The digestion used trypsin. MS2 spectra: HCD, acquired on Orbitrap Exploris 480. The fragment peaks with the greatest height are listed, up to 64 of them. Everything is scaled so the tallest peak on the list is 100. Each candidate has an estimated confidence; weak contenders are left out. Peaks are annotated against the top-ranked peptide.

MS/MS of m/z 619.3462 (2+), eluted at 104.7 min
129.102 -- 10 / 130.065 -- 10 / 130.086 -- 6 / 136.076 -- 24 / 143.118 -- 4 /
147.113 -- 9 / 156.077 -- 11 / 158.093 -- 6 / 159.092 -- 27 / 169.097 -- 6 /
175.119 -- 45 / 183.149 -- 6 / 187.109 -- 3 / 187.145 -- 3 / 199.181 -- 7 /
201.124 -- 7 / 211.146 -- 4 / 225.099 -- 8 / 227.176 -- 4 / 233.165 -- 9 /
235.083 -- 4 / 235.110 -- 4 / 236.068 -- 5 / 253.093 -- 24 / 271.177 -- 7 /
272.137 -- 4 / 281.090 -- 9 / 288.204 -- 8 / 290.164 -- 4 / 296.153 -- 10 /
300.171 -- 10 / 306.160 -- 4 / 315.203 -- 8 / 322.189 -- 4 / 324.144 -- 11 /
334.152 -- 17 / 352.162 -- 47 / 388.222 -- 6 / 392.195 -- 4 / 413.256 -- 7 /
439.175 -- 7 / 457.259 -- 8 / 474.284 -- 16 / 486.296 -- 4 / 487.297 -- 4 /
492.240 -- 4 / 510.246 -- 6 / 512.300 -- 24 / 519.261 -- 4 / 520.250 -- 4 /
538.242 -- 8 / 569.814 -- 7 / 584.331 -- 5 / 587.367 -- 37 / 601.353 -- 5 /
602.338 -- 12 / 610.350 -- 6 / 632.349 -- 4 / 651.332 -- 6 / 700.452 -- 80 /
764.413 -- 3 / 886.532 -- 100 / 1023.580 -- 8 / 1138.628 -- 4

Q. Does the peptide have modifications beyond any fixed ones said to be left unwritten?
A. No, none.

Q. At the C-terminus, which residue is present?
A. R, that is, arginine.

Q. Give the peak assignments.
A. y_1 +R 175.12, y_2 +L 288.20, y_3 +W 474.28, y_4 +L 587.37, y_5 +L 700.45, y_6 +W 886.53, y_7²⁺ +H 512.30, y_8 +D 1138.63, y_8²⁺ 569.81, b_3 +VDH 352.16, b_4 +W 538.24, b_5 +L 651.33, b_6 +L 764.41, y_1-NH3 158.09, y_2-NH3 271.18, y_3-NH3 457.26, b_3-H2O 334.15, a_2 187.11, a_4 510.25, internal LL-CO 199.18, internal DH-CO 225.10, internal LL 227.18, internal DH 253.09, internal HW-CO 296.15, internal WL 300.17, internal HW 324.14, internal WLL 413.26, internal DHW 439.18, W immonium 159.09

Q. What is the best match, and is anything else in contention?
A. VDHWLLWLR 99%

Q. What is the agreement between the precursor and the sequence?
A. The calculated m/z is 619.3457, so the error is +0.9 ppm.

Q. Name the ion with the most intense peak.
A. m/z 886.532 corresponds to y_6, i.e. the last 6 residues (WLLWLR), charge 1+.

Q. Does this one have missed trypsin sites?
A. No, none.

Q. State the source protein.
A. RRM domain-containing protein (A0A8R2ANX3), residues 95 to 103.